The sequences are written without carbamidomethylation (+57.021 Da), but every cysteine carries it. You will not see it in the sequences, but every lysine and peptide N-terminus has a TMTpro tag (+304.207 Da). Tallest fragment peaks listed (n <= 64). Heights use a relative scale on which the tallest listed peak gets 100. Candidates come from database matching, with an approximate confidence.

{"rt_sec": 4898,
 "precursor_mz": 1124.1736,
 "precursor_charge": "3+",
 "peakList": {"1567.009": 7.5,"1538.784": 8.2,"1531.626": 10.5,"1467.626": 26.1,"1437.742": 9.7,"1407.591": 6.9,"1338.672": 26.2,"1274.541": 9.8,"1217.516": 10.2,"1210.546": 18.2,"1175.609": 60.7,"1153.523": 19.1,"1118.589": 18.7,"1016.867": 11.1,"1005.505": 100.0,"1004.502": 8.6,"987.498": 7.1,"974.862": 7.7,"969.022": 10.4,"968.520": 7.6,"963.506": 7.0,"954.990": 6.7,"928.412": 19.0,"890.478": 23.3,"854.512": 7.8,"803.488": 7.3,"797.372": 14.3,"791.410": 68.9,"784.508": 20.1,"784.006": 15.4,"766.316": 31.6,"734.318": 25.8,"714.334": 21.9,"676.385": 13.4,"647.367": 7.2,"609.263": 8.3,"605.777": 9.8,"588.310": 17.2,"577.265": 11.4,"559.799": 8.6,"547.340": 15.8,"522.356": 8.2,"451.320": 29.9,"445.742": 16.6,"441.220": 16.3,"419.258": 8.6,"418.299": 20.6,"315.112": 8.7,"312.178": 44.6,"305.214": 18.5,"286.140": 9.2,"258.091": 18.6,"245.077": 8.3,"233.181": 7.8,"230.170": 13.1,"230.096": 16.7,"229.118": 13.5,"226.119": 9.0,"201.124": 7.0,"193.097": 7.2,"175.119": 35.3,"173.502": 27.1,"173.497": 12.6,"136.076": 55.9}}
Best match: LEEDVDLGYVEDGTPCGPQMM(+15.99)CLEHR - possible / LEEDVDLGYVEDGTPCGPQM(+15.99)MCLEHR - possible
Too few site-determining ions to place the modification firmly.
Observed mass: 3369.499 Da
Fragment assignments for the first candidate: 136.076: imm(Y), 175.119: y1, 201.124: int. DL-CO, 226.119: int. PQ, 229.118: int. DL, 230.096: int. PC-CO, 245.077: int. ED, 258.091: int. PC, 286.140: int. DLG, 305.214: tag ion, 312.178: y2, 315.112: int. PCG, 418.299: b1, 441.220: y3, 547.340: b2, 577.265: y9-CH4SO++, 609.263: y9++, 676.385: b3, 714.334: y5, 734.318: y12-CH4SO++, 766.316: y12++, 791.410: b4, 797.372: y6-CH4SO, 890.478: b5, 928.412: y7-CH4SO, 987.498: b6-H2O, 1005.505: b6, 1118.589: b7, 1153.523: y9-CH4SO, 1175.609: b8, 1210.546: y10-CH4SO, 1217.516: y9, 1274.541: y10, 1338.672: b9, 1437.742: b10, 1467.626: y12-CH4SO, 1531.626: y12

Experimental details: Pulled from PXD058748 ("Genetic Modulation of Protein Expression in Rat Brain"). The biological source of the sample is Rattus norvegicus. Experimental condition: material: whole brain. Protease for the digest: trypsin. Note that the data were acquired on Orbitrap Fusion with HCD fragmentation.